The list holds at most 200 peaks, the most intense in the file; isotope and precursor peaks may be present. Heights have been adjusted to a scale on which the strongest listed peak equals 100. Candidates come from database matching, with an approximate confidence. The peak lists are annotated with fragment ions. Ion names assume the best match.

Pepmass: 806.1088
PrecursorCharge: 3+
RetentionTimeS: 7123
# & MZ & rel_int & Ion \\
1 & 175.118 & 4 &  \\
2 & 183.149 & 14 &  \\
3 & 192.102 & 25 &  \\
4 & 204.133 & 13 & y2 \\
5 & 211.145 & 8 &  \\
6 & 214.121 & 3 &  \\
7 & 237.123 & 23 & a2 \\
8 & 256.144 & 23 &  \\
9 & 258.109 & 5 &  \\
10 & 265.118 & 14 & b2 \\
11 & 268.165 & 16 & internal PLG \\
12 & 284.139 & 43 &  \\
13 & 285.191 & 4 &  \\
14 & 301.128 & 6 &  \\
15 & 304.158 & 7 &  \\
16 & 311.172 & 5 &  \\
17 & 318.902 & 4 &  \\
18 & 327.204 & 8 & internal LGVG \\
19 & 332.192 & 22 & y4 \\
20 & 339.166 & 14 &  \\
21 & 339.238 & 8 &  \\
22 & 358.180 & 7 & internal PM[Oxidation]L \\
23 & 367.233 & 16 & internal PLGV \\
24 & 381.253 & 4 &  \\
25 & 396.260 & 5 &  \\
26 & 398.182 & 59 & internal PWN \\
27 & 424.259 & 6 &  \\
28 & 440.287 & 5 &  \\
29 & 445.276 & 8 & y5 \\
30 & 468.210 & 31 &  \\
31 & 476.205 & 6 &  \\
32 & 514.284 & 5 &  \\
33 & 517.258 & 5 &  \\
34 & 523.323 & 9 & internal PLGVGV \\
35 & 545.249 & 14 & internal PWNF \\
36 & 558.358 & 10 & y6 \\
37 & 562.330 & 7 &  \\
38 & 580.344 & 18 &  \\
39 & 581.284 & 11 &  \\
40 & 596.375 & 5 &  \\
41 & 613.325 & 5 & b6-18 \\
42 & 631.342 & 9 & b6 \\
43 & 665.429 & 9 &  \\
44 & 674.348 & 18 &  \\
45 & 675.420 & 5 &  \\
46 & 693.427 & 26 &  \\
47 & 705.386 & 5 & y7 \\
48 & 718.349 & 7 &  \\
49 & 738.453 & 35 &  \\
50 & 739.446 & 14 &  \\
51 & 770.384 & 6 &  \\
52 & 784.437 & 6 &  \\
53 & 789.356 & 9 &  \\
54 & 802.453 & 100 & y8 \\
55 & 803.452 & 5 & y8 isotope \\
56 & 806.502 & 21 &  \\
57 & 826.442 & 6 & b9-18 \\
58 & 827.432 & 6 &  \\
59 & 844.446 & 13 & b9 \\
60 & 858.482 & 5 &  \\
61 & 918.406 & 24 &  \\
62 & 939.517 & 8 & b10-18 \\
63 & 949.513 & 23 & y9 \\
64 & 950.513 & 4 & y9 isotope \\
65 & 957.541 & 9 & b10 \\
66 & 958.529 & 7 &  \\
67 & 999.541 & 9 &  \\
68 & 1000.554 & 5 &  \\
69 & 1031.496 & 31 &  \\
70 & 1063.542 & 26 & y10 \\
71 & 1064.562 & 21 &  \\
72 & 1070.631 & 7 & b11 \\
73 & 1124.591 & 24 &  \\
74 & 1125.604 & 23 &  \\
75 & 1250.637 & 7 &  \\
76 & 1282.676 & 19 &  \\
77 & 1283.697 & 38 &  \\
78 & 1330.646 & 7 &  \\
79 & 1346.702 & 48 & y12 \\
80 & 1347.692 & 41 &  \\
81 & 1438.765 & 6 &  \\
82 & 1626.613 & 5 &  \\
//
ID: YTPLGVGVGIIPWNFPM[Oxidation]LLGAGK
Assignment confidence: almost certain, 99%
PTMs: oxidation on M17 | Chemical formula: C116H178N26O28S | Calculated monoisotopic mass: 2415.3025 Da | Protein match: aldehyde dehydrogenase (NAD(+)) (SMACR_07270, A0A8S8ZUA3)

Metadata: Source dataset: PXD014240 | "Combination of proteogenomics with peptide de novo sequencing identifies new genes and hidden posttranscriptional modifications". Origin (species): Sordaria macrospora. Proteins were subjected to digestion with trypsin.